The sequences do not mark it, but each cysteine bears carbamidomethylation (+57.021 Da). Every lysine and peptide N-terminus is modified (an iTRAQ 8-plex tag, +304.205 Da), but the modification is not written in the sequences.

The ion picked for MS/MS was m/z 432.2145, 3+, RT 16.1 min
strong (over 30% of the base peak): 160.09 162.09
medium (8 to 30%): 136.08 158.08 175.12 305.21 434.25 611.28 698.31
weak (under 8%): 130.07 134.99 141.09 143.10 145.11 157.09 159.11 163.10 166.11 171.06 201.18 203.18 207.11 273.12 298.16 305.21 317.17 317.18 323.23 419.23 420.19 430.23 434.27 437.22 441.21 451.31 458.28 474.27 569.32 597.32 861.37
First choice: EYSSSFDR (probable, 90%)
Formula: C49[13C]7H83N14[15N]O20
Precursor mass error: +5.6 ppm
Intensity explained: 29%
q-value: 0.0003
Organism: Mus musculus
Observed mass: 1293.622 Da
Peak labels: immonium Y at 136.08, y1+ at 175.12, y2-NH3+ at 273.12, tag ion at 305.21, y3-NH3+ at 420.19, b1+ at 434.25, y3+ at 437.22, a2+ at 569.32, b2+ at 597.32, y5+ at 611.28, y6+ at 698.31, y7+ at 861.37

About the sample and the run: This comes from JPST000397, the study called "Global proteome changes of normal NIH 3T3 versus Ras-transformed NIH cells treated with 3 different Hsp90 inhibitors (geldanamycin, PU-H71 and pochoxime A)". Material from Mus musculus was analysed. Experimental condition: material: cultured fibroblast cells; time: 24 h treatment; medium: DMEM with 10% fetal bovine serum; mixed in run: normal NIH-3T3 and Ras-transformed NIH-3T3 cells treated with vehicle (DMSO), geldanamycin, PU-H71 or pochoxime A. The proteins were cleaved with trypsin. MS used: TripleTOF 5600.